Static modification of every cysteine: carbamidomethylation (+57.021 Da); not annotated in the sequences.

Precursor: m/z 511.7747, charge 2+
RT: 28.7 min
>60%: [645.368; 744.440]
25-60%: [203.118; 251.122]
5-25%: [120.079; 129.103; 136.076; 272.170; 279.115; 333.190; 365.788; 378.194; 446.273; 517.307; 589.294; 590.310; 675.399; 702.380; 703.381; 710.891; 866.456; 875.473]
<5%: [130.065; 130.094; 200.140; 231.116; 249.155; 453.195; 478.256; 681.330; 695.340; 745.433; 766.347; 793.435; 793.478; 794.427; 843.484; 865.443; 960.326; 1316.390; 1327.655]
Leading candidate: FMVGAAIGTR (prob. 0.99)
Theoretical neutral mass: 1021.5379 Da
Matched intensity: 56%
Bond coverage: 6 of 9
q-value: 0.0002
Protein: Inosine-5'-monophosphate dehydrogenase (CEY00_Acc18821, A0A2R6QDT4)
Species: Actinidia chinensis
Precursor neutral mass: 1021.535 Da
Ions assigned: Imm-F 120.08, int. MV 231.12, a2 251.12, b2 279.12, y3 333.19, y4 446.27, y5 517.31, y7 645.37, y8 744.44, y9 875.47

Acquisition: Taxonomy: Actinidia chinensis. Extracellular vesicles (pollensomes) were isolated from the medium of kiwi pollen germinated in vitro and profiled by proteomics. The aim was to characterise the vesicle proteome and its markers such as ALIX homolog. Recorded for this sample: material: extracellular vesicles from pollen; treatment: germinated pollen; medium: germination medium (10% sucrose, boric acid, calcium nitrate). Enzyme used for proteolysis: trypsin. Recorded on TripleTOF 6600.